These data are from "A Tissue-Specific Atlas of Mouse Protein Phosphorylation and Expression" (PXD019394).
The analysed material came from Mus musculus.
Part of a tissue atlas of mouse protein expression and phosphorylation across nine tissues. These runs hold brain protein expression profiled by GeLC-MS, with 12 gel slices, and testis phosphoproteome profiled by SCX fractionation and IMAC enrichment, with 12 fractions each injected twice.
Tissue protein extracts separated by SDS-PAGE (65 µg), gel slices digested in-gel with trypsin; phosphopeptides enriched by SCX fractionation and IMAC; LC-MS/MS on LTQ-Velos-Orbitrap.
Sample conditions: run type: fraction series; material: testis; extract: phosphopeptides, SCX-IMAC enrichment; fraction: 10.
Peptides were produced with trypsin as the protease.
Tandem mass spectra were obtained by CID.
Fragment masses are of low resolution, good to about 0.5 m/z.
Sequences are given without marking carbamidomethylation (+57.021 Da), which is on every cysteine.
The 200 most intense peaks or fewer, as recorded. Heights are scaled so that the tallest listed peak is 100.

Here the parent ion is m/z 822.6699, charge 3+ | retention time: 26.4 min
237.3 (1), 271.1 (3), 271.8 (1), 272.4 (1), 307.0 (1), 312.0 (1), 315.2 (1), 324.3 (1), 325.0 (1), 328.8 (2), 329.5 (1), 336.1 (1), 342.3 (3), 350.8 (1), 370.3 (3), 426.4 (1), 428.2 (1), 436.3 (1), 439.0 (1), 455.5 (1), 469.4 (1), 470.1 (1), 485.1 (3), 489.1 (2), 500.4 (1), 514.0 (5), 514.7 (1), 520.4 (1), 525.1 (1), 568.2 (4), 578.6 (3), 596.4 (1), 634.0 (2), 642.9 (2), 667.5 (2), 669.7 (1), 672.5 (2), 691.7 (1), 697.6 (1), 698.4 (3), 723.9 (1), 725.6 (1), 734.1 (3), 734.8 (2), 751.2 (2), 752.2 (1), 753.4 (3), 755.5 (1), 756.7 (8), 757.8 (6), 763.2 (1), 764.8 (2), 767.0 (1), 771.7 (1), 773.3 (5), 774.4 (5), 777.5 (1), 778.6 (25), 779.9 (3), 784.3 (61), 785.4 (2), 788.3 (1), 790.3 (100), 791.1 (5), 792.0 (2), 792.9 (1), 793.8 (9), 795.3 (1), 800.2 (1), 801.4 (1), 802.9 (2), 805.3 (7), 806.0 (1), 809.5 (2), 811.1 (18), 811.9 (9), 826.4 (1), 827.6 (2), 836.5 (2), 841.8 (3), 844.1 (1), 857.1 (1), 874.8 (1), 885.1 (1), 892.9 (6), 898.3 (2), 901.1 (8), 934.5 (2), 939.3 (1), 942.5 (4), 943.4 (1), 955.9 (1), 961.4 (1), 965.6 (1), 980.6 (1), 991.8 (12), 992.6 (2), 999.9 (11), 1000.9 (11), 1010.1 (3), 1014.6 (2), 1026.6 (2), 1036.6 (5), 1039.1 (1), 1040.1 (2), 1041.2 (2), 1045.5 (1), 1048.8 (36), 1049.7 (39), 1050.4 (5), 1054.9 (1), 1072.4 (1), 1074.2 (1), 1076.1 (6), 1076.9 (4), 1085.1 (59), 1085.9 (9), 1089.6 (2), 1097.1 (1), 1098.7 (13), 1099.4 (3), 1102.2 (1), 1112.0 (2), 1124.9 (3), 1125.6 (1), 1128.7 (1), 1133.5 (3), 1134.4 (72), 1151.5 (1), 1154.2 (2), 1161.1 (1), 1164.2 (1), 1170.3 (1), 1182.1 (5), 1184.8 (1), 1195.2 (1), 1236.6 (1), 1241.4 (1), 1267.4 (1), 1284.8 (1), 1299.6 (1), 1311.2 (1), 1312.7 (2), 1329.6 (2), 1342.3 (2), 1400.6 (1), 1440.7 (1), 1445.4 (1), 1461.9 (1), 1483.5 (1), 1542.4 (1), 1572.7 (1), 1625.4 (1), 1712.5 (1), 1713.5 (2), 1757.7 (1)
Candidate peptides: {"AQAVS[Phospho]EEEEEEEGQSSS[Phospho]PKKK": 0.85, "AQAVS[Phospho]EEEEEEEGQSS[Phospho]SPKKK": 0.10, "AQAVS[Phospho]EEEEEEEGQS[Phospho]SSPKKK": 0.05}
The peaks do not settle the modification site.
Molecular formula: C93H154N26O48P2 | Precursor error: -0.2 ppm | Bond coverage: 9 of 20 | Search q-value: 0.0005 | Species: Mus musculus
Peak identities, taking the likeliest candidate:
m/z 271.1: b3
m/z 342.3: a4
m/z 370.3: b4
m/z 485.1: y8 2+
m/z 514.0: y9 2+
m/z 568.2: b6-H3PO4
m/z 578.6: y10 2+
m/z 642.9: y11 2+
m/z 698.4: y12-H2O 2+
m/z 756.7: y19 3+
m/z 790.3: p-H3PO4 3+
m/z 836.5: y14 2+
m/z 901.1: y15 2+
m/z 999.9: y17-H3PO4 2+
m/z 1026.6: y9
m/z 1048.8: y17 2+
m/z 1049.7: y18-H3PO4 2+
m/z 1085.1: y19-H3PO4 2+
m/z 1098.7: y18 2+
m/z 1124.9: y19-H2O 2+
m/z 1134.4: y19 2+